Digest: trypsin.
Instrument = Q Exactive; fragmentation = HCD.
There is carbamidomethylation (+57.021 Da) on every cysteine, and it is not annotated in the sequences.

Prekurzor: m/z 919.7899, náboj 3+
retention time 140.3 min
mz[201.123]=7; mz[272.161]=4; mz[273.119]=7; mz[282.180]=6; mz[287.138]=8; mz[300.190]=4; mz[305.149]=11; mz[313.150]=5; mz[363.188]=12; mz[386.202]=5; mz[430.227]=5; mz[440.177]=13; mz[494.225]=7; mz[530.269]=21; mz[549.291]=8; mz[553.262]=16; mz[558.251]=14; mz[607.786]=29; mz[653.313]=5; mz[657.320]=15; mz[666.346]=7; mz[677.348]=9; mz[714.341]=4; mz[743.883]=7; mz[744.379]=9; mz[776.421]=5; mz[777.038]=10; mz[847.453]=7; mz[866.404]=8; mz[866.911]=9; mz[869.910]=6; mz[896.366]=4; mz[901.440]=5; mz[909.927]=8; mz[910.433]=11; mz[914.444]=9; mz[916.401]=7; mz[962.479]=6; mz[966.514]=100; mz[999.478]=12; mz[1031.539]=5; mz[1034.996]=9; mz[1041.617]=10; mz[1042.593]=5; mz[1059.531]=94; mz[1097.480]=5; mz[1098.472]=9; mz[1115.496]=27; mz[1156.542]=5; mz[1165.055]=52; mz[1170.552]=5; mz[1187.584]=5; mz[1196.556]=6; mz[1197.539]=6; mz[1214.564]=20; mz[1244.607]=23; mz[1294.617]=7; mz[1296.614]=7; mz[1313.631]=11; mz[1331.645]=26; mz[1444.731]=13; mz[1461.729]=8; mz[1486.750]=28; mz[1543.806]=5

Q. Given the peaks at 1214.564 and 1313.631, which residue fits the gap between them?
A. With a residue mass of 99.068, valine (V) matches the gap of 99.067.

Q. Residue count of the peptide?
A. Peptide length = 27 residues.

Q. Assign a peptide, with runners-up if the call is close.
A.
1. VSIANDNSDAQVVISGQPDAVQSVSEK | 99%

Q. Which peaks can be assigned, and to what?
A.
ion	m/z
internal-SI	201.123
internal-SIA	272.161
internal-SGQ	273.119
b3-H2O	282.180
b3	300.190
y3	363.188
internal-SIAN	386.202
y10 2+	530.269
y5	549.291
y13-H2O 2+	657.320
y6	677.348
b7	714.341
y7	776.421
y8	847.453
b9	916.401
y9	962.479
y10	1059.531
b11-H2O	1097.480
b11-NH3	1098.472
b11	1115.496
y11-NH3	1170.552
y11	1187.584
b12-H2O	1196.556
b12-NH3	1197.539
b12	1214.564
y12	1244.607
b13-NH3	1296.614
b13	1313.631
y13	1331.645
y14	1444.731
y15	1543.806

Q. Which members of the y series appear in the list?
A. y3, y5, y6, y7, y8, y9, y10, y11, y12, y13, y14 and y15.

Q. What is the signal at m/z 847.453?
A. The peak at m/z 847.453 comes from y8, that is, the last 8 residues (AVQSVSEK), charge 1+.

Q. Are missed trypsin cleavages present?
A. None present.